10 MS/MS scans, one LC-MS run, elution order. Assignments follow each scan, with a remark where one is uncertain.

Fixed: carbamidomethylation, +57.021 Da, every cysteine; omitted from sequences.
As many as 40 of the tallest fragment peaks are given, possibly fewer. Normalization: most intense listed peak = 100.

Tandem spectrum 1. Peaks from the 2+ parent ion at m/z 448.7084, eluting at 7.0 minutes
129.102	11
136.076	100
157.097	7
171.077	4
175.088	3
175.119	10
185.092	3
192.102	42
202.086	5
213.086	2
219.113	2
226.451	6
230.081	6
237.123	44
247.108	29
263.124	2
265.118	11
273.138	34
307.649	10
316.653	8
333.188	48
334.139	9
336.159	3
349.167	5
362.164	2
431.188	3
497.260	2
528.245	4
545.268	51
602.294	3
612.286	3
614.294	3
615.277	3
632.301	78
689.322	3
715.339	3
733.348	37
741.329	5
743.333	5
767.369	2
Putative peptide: YTSPDGTR
How sure: confident
Precursor neutral mass: 895.402 Da
Order not shown by the fragments: P4-D5, G6-T7
Peak assignments:
imm Y	136.076
internal SP-CO	157.097
y_1	175.119
internal SP	185.092
internal PD	213.086
a_2	237.123
b_2-H2O	247.108
b_2	265.118
y_5++	273.138
y_6-H2O++	307.649
y_6++	316.653
y_3	333.188
b_3-H2O	334.139
b_4-H2O	431.188
y_5-NH3	528.245
y_5	545.268
y_6-H2O	614.294
y_6-NH3	615.277
y_6	632.301
y_7-H2O	715.339
y_7	733.348

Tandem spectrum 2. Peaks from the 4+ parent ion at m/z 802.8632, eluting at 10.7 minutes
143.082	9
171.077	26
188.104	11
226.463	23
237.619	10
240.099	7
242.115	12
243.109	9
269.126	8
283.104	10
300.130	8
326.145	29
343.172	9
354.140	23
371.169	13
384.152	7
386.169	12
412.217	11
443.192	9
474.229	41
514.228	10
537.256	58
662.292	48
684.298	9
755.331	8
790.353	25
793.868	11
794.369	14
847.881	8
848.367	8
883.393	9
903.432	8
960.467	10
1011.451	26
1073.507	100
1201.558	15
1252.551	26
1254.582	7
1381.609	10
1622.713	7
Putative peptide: GANGAPGNDGAKGDAGAP(+15.99)GAP(+15.99)GSQGAP(+15.99)GLQGMP(+15.99)GER
How sure: doubtful
Precursor neutral mass: 3207.424 Da
Peak assignments:
internal P(+15.99)G-CO	143.082
internal P(+15.99)G	171.077
y_4++	237.619
internal GAP(+15.99)	242.115
b_3	243.109
internal PGN	269.126
b_4-NH3	283.104
b_4	300.130
y_3-H2O	343.172
b_5-NH3	354.140
b_5	371.169
internal PGND	384.152
internal P(+15.99)GSQ	386.169
internal P(+15.99)GLQ	412.217
internal P(+15.99)GSQG	443.192
y_4	474.229
internal P(+15.99)GSQGA	514.228
y_10++	537.256
y_6	662.292
y_7	790.353
y_16++	793.868
y_16++ isotope	794.369
y_8	903.432
y_9	960.467
y_10	1073.507
y_12	1201.558
b_17	1381.609
b_20	1622.713

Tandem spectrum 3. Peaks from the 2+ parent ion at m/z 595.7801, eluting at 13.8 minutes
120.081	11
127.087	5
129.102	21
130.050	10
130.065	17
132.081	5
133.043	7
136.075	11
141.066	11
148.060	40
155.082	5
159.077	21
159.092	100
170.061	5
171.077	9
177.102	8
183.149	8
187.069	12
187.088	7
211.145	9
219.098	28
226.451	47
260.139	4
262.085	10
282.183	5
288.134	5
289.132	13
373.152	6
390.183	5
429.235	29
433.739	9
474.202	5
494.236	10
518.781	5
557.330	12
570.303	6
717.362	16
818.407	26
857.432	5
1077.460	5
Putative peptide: GEWTCKPIAE
How sure: confident
Precursor neutral mass: 1189.546 Da
Order not shown by the fragments: G1-E2, P7-I8
Peak assignments:
y_1-H2O	130.050
imm C(cam)	133.043
y_1	148.060
a_2	159.077
imm W	159.092
internal PI-CO	183.149
b_2	187.069
internal PI	211.145
y_2	219.098
internal WT-CO	260.139
internal TC	262.085
internal PIA	282.183
internal WT	288.134
internal CK	289.132
b_3	373.152
internal TCK	390.183
y_4	429.235
b_4	474.202
y_8-NH3++	494.236
y_5	557.330
y_6	717.362
y_7	818.407

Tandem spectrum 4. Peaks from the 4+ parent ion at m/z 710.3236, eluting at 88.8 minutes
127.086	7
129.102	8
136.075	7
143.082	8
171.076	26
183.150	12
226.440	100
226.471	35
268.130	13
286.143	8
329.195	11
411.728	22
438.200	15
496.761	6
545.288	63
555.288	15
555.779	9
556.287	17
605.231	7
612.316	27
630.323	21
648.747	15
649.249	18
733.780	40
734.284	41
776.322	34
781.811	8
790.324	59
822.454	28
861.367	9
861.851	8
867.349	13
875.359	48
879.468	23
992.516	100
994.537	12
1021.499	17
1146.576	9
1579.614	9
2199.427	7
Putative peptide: NCDHCLSQHGSP(+15.99)GIP(+15.99)GPP(+15.99)GPIGPEGPR
How sure: tentative
Precursor neutral mass: 2837.265 Da
Peak assignments:
internal P(+15.99)G-CO	143.082
internal P(+15.99)G	171.076
internal P(+15.99)GP	268.130
y_3	329.195
y_8++	411.728
internal P(+15.99)GPP(+15.99)G	438.200
y_10++	496.761
y_11++	545.288
y_5	555.288
b_10++	605.231
y_6	612.316
y_13++	630.323
b_11++	648.747
b_11++ isotope	649.249
b_13++	733.780
b_13++ isotope	734.284
b_14-NH3++	781.811
b_14++	790.324
y_8	822.454
b_16++	875.359
y_9	879.468
y_10	992.516

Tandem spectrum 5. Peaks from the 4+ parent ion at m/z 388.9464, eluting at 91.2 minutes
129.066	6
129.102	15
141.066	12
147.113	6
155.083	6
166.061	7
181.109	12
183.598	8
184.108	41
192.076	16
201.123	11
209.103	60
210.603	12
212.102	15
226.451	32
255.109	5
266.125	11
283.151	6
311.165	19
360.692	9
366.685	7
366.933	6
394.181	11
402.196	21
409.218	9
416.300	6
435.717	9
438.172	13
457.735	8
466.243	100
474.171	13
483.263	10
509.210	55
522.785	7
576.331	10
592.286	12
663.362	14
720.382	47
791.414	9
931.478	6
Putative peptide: AHGQDLGT(-18.01)AGSCLRK
How sure: fairly confident
Precursor neutral mass: 1551.756 Da
Order not shown by the fragments: A1-H2, G7-T8, L13-R14
Peak assignments:
internal AG	129.066
y_1-H2O	129.102
internal GT(-18.01)	141.066
y_1	147.113
internal T(-18.01)A	155.083
a_2	181.109
b_2	209.103
internal GT(-18.01)A	212.102
b_5++	255.109
b_3	266.125
y_9+++	311.165
y_6++	360.692
b_4	394.181
y_3	416.300
internal HGQD	438.172
y_9-NH3++	457.735
y_9++	466.243
b_5	509.210
y_10++	522.785
y_4	576.331
y_5	663.362
y_6	720.382
y_7	791.414
y_9	931.478

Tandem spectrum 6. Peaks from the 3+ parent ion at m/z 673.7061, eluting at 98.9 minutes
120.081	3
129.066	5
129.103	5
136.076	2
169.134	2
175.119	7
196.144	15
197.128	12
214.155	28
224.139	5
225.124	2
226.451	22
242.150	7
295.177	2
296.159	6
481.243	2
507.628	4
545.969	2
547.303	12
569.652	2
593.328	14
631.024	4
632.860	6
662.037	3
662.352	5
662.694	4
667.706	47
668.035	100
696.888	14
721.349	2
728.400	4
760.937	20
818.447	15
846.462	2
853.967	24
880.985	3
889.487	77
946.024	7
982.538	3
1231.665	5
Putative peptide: QIAADKQYK(+42.05)GIVDCIVR
How sure: leaning
Precursor neutral mass: 2018.096 Da
Peak assignments:
imm Y	136.076
y_1	175.119
a_2	214.155
b_2-H2O	224.139
b_2-NH3	225.124
b_2	242.150
b_3-H2O	295.177
b_3-NH3	296.159
b_5-H2O	481.243
y_4	547.303
y_14+++	569.652
y_15+++	593.328
y_16+++	631.024
y_10++	632.860
parent-H2O+++	667.706
parent-NH3+++	668.035
y_11++	696.888
b_13-NH3++	728.400
y_12++	760.937
y_13++	818.447
y_14++	853.967
y_15++	889.487
y_16++	946.024

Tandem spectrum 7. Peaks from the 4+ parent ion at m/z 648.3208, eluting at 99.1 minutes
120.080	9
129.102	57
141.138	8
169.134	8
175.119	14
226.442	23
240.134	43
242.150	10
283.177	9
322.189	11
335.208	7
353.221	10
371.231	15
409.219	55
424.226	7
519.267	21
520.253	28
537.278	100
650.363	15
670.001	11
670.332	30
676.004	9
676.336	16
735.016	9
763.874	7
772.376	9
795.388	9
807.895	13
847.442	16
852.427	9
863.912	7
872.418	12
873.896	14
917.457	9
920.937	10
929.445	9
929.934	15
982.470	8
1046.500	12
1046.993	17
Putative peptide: EKLQEEMLQREEAENT(-18.01)LQSFR
How sure: fairly confident
Precursor neutral mass: 2589.254 Da
Order not shown by the fragments: E1-L3, M7-L8, Q9-E12
Peak assignments:
imm F	120.080
y_1	175.119
b_2-H2O	240.134
internal LQ	242.150
y_2	322.189
b_3-H2O	353.221
b_3	371.231
y_3	409.219
y_7++	424.226
y_4-H2O	519.267
y_4-NH3	520.253
y_4	537.278
y_5	650.363
b_12-NH3++	763.874
b_12++	772.376
y_13++	795.388
b_13++	807.895
y_7	847.442
b_14-NH3++	863.912
b_14++	872.418
y_15++	917.457
b_15-NH3++	920.937
b_15++	929.445
y_17++	1046.500
y_17++ isotope	1046.993

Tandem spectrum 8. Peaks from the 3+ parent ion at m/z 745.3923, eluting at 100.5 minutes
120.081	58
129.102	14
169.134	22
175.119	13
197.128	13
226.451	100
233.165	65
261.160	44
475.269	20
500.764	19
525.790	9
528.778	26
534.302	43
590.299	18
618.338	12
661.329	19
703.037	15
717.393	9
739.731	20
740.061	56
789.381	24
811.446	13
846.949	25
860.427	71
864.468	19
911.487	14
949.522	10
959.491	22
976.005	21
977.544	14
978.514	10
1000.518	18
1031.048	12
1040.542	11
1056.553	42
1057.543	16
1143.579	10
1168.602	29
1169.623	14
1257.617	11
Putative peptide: LFVDKNFINSPVAQADWAAK
How sure: confident
Precursor neutral mass: 2233.155 Da
Order not shown by the fragments: L1-F2, V3-N6, W17-K20
Peak assignments:
imm F	120.081
y_1-H2O	129.102
internal PV-CO	169.134
internal PV	197.128
a_2	233.165
b_2	261.160
y_4	475.269
y_10++	528.778
y_5	590.299
y_6	661.329
b_6	717.393
y_7	789.381
y_8	860.427
b_7	864.468
y_9	959.491
b_8	977.544
y_18-H2O++	978.514
y_10	1056.553
y_11	1143.579
y_12	1257.617

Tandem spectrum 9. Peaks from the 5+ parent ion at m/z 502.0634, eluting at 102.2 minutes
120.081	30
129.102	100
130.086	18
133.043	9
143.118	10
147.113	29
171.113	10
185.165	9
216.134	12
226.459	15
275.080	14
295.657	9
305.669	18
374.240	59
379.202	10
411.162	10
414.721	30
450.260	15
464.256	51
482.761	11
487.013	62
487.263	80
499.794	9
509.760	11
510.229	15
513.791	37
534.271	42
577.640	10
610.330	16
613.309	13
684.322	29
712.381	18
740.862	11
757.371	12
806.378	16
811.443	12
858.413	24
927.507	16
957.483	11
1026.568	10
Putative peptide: SKGTVHFAVVITDGHVTGS(-18.01)PCGGIK
How sure: tentative
Runners-up: SKGTVHFAVVITDGHVT(-18.01)GSPCGGIK, doubtful
These differ only in where the modification sits.
Precursor neutral mass: 2505.281 Da
Peak assignments, taking the likeliest candidate:
imm F	120.081
y_1-H2O	129.102
y_1-NH3	130.086
imm C(cam)	133.043
internal AV-CO	143.118
y_1	147.113
internal AV	171.113
b_2	216.134
internal CGG	275.080
b_6++	305.669
y_4	374.240
b_7++	379.202
internal TDGH	411.162
b_8++	414.721
b_9++	464.256
b_10++	513.791
y_5	534.271
b_6	610.330
y_14++	684.322
y_15++	740.862
y_8	757.371
y_9	858.413
b_9	927.507
y_10	957.483
b_10	1026.568

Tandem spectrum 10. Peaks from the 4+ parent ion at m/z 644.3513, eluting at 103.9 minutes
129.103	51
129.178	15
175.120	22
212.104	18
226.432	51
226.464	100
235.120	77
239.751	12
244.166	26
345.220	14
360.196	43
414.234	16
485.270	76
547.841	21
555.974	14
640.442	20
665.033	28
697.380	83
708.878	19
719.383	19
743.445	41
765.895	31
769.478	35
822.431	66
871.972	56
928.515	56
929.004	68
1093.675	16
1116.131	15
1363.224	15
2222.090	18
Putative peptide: AGKLDPHLVLDQLRCN(+0.98)GVLEGIR
How sure: fairly confident
Precursor neutral mass: 2573.376 Da
Order not shown by the fragments: A1-D5, D11-N16, G17-E20, G21-I22
Peak assignments:
y_1	175.120
internal PH	235.120
y_3	345.220
b_7++	360.196
internal GKLD	414.234
b_5	485.270
y_17+++	665.033
y_18+++	697.380
b_7	719.383
y_7	743.445
y_13++	765.895
y_14++	822.431
y_15++	871.972
y_16++	928.515

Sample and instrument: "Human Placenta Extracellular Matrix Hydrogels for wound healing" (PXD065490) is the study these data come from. The sample originates from Homo sapiens. The study develops injectable hydrogels from decellularized human placental extracellular matrix, with and without tannic acid crosslinking, for wound healing. Proteomics was used to characterise the protein content of the decellularized placental matrix; the runs form no compared groups. The sample: material: decellularized placental extracellular matrix. Peptides were produced with trypsin as the protease. For these measurements the instrument was Orbitrap Exploris 480.